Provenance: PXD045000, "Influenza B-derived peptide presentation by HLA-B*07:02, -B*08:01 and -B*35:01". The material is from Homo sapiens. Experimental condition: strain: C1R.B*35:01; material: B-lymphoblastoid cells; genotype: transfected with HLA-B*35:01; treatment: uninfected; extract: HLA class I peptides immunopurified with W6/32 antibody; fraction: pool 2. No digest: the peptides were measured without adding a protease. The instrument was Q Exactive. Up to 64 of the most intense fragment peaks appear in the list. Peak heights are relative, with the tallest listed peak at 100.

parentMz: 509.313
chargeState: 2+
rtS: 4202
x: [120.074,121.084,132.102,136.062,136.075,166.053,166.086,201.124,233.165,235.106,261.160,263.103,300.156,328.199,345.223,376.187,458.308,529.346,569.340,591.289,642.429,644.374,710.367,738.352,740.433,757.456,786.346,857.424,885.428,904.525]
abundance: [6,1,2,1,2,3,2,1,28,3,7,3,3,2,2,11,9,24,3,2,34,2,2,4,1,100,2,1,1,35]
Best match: LFDLALRGL [secure]
Modifications: none; Monoisotopic mass: 1016.6019 Da; Matched intensity: 89%; Bonds covered: 7 of 8; Protein match: Cytoplasmic FMR1-interacting protein 2 (CYFIP2, Q96F07); Protein positions: 389-397; Species: Homo sapiens; Neutral mass: 1016.611 Da
Marked peaks: y1 (132.102) | a2 (233.165) | int FD-CO (235.106) | b2 (261.160) | int FD (263.103) | int DLA (300.156) | y3-NH3 (328.199) | y3 (345.223) | b3 (376.187) | y4 (458.308) | y5 (529.346) | y6 (642.429) | y7-NH3 (740.433) | y7 (757.456) | y8 (904.525)